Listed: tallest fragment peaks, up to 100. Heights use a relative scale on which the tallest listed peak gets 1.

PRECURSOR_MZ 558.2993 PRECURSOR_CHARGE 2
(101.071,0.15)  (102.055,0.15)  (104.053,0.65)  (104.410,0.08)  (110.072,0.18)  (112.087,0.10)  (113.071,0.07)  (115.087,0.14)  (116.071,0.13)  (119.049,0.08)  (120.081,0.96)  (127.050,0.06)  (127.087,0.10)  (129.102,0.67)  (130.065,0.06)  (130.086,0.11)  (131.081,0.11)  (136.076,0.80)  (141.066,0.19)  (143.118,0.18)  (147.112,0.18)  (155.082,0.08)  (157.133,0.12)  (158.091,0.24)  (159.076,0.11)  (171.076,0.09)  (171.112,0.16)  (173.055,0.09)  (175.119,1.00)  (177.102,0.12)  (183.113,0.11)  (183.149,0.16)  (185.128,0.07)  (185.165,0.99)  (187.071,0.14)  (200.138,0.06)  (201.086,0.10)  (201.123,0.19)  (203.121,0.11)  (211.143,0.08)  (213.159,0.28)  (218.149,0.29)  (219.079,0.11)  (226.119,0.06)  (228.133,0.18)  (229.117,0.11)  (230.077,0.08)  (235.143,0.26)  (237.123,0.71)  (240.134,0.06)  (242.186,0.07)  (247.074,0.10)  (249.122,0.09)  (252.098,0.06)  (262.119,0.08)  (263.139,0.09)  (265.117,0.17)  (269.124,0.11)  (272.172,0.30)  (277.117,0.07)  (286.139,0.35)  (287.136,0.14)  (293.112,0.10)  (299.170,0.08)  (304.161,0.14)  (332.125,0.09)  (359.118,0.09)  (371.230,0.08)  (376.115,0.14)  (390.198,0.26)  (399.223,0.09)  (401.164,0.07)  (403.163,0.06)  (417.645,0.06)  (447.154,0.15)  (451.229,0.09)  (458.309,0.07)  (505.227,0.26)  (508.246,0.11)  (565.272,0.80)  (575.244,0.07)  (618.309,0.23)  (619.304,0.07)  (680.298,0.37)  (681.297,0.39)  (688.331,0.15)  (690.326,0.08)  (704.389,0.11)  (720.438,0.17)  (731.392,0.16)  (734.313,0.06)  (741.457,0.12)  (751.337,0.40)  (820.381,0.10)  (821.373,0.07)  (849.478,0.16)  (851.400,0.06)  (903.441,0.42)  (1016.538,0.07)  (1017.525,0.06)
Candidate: VLGDILDGDAK - near certain
Calculated monoisotopic mass: 1114.5870 Da | Intensity explained: 22% | Bond coverage: 7 of 10 | Order not fixed by the main ion series: V1-L2, G3-D4, G8-D9
Fragment matches:
- y1, 147.112
- y2, 218.149
- y4, 390.198
- y5, 505.227
- y6, 618.309
- y7, 731.392
- y9, 903.441
- b2, 213.159
- y1-H2O, 129.102
- y1-NH3, 130.086
- y2-H2O, 200.138
- y2-NH3, 201.123
- a2, 185.165
- a3, 242.186
Another precursor seems to contribute: LKDMEAMVADGGFER, 3+, precursor 556.93. Ions: y1 175.119, y2 304.161, y3 451.229, y5 565.272, y6 680.298, b6 688.331, y7 751.337

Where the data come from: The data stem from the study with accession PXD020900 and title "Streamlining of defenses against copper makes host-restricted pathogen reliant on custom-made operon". organism=Bordetella bronchiseptica. Recorded for this sample: material: cells; medium: Stainer-Scholte medium. Peptides were generated by digestion with trypsin. Data acquired on Q Exactive.